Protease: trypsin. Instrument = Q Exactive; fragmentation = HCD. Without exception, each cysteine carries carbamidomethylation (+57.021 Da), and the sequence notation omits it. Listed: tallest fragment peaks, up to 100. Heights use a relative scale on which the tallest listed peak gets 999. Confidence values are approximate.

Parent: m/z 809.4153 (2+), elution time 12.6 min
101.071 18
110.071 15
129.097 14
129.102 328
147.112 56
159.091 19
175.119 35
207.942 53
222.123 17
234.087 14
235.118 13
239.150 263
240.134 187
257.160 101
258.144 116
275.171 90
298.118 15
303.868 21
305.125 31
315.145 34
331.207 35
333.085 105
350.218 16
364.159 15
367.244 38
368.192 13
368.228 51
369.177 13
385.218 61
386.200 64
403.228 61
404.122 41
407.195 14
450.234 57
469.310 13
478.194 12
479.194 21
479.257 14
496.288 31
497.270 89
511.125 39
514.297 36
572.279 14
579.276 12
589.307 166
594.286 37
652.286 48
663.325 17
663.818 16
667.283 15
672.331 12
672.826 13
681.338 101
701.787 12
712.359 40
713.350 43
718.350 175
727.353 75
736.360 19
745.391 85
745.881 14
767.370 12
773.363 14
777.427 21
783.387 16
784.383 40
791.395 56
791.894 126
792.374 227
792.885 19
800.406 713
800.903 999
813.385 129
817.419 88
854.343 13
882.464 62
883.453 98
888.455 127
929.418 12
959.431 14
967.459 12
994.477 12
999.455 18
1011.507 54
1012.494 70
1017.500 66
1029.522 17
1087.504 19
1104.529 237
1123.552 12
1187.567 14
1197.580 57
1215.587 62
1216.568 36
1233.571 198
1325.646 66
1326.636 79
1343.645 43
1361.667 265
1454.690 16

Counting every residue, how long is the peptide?
13 residues in total.

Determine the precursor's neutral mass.
From (m/z − 1.00728) × 2 we get 1616.816 Da.

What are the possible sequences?
QKKESEAVEWQQK
Match probability: 99%

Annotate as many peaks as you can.
* 101.07 = a1
* 129.10 = y1-H2O
* 147.11 = y1
* 159.09 = immonium W
* 239.15 = b2-H2O
* 240.13 = b2-NH3
* 257.16 = b2
* 258.14 = y2-NH3
* 275.17 = y2
* 315.15 = int WQ
* 367.24 = b3-H2O
* 368.23 = b3-NH3
* 385.22 = y3-H2O
* 386.20 = y3-NH3
* 403.23 = y3
* 496.29 = b4-H2O
* 497.27 = b4-NH3
* 514.30 = b4
* 572.28 = y4-NH3
* 589.31 = y4
* 663.33 = b11-H2O 2+
* 663.82 = b11-NH3 2+
* 672.33 = b11 2+
* 672.83 = y11-NH3 2+
* 681.34 = y11 2+
* 712.36 = b6-H2O
* 713.35 = b6-NH3
* 718.35 = y5
* 727.35 = b12-H2O 2+
* 736.36 = b12 2+
* 745.39 = y12 2+
* 784.38 = b7-NH3
* 800.41 = precursor-H2O 2+
* 800.90 = precursor-NH3 2+
* 817.42 = y6
* 882.46 = b8-H2O
* 883.45 = b8-NH3
* 888.46 = y7
* 1011.51 = b9-H2O
* 1012.49 = b9-NH3
* 1017.50 = y8
* 1029.52 = b9
* 1087.50 = y9-NH3
* 1104.53 = y9
* 1197.58 = b10-H2O
* 1215.59 = b10
* 1233.57 = y10
* 1325.65 = b11-H2O
* 1326.64 = b11-NH3
* 1343.65 = b11
* 1361.67 = y11
* 1454.69 = b12-NH3

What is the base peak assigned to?
At m/z 800.903 the ion is precursor-NH3 2+, which denotes the whole peptide after loss of ammonia.

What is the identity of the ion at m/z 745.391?
That peak, m/z 745.391, is y12 2+: the last 12 residues (KKESEAVEWQQK), charge 2+.

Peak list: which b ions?
b2, b4, b9, b10, b11 and b12.